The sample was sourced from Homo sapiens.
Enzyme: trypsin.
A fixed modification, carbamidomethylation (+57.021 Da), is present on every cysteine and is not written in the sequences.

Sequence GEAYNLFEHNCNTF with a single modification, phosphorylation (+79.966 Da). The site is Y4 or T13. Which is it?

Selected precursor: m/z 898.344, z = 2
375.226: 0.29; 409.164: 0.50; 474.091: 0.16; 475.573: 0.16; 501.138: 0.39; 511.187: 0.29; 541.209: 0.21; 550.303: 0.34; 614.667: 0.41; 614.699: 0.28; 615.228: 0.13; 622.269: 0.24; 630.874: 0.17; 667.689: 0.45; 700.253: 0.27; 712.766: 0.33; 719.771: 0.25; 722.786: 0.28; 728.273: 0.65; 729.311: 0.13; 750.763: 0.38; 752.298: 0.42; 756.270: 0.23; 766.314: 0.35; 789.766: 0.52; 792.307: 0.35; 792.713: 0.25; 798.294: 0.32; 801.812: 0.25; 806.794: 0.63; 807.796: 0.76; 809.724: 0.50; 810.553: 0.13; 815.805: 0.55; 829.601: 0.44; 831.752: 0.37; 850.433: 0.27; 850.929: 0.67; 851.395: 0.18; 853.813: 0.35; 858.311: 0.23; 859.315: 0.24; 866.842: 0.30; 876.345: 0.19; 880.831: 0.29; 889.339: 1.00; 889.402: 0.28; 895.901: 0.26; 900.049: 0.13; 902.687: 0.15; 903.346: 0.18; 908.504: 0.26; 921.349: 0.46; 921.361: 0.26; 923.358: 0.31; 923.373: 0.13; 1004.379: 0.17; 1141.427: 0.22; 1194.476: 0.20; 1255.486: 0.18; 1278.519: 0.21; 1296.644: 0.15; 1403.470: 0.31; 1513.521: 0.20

Judged by b4 at 501.138, b6 at 728.273 and y7 at 921.349, the fit is to Y4 and not to T13. So it is Y4: GEAY[+79.9663]NLFEHNCNTF.

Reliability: very high, 99%
Ions assigned: b4 = 501.138; y4 = 541.209; b6 = 728.273; b12-H2O²⁺ = 756.270; y6 = 792.307; b13-H2O²⁺ = 806.794; b13²⁺ = 815.805; b7-NH3 = 858.311; b7-NH3+i = 859.315; parent-H2O²⁺ = 889.339; y7-H2O = 903.346; y7 = 921.349; b8 = 1004.379; b9 = 1141.427; b10 = 1255.486; y10-NH3 = 1278.519